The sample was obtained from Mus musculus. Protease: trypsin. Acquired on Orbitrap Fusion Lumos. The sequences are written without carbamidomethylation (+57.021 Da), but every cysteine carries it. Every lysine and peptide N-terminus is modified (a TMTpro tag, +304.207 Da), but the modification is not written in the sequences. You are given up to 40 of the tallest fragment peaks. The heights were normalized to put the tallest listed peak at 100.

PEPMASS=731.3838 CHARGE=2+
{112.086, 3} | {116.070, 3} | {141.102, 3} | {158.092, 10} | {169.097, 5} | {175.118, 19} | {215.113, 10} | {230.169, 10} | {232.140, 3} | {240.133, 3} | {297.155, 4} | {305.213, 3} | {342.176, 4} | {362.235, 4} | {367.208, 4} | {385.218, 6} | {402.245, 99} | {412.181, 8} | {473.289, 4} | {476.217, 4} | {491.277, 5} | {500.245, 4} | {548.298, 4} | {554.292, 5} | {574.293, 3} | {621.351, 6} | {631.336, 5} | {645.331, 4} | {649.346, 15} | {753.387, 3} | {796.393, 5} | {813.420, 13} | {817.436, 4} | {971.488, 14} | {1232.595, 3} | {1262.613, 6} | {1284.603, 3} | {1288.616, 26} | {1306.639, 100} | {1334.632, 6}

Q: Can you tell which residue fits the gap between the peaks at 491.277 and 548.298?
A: The residue mass of glycine (G) is 57.021, which matches the gap of 57.021.

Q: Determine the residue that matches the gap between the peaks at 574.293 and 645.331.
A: The gap is 71.038, which matches alanine (A), residue mass 71.037.

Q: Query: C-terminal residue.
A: That is arginine (R).

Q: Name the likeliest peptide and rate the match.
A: GEGTPAAGDGLGR - almost certain, 99%

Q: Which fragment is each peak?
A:
402.245  y(4)
175.118  y(1)
649.346  b(4)
971.488  y(11)
813.420  y(9)
158.092  y(1)-NH3
215.113  y(2)-NH3
412.181  int. PAAGD
621.351  a(4)
385.218  y(4)-NH3
169.097  int. PA
796.393  y(9)-NH3
631.336  b(4)-H2O
491.277  b(2)
548.298  b(3)
817.436  b(6)
362.235  b(1)
297.155  int. PAAG
500.245  y(5)-NH3
645.331  y(7)
240.133  int. PAA
232.140  y(2)
574.293  y(6)
112.086  imm R-NH3
141.102  int. PA-CO
305.213  whole tag

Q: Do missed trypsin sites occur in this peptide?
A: No.